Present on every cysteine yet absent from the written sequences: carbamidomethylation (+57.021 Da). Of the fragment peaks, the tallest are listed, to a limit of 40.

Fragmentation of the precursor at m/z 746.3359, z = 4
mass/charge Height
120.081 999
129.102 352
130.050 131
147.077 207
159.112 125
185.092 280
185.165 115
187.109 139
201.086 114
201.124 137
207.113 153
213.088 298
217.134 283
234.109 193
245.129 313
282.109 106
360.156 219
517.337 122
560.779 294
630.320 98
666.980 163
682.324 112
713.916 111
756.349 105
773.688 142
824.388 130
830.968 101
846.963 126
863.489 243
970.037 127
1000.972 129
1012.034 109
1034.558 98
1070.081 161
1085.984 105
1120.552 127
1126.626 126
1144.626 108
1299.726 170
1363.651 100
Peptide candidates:
1. DPFASFFGDFGFHFGGEPQQHETPRGA (confidence 90%)
Modified residues: none | Molecular formula: C138H180N36O40 | Calculated mass: 2981.3158 Da | Precursor error: -0.4 ppm | Intensity explained: 51% | Bonds covered: 9 of 26 | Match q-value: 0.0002 | From protein: DnaJ homolog shv (LOC113493285, A0A7E5VFE9) | Measured neutral mass: 2981.314 Da | Stretches of unproven order: D1-P2, A4-F7, G8-D9, F10-F12, H13-F14, G15-E17, P18-H21, E22-R25, G26-A27
Annotation: imm F (120.08) | y(2) (147.08) | a(2) (185.09) | b(2) (213.09) | internal-PF-CO (217.13) | internal-PF (245.13) | b(3) (360.16) | y(10)++ (560.78) | y(6) (630.32) | y(18)+++ (666.98) | y(13)++ (682.32) | y(15)++ (824.39) | y(20)++ (1085.98) | y(10) (1120.55) | y(13) (1363.65)

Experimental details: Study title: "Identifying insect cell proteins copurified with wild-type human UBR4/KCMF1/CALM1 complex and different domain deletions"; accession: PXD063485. Taxonomy: Trichoplusia ni. Experimental condition: strain: High Five cells; material: purified recombinant human UBR4/KCMF1/CALM1 complex with copurified insect proteins; extract: HisTrap affinity and size-exclusion purification. Proteins were cut into peptides with Asp-N. The mass spectrometer used was Orbitrap Exploris 480, with HCD as the fragmentation method.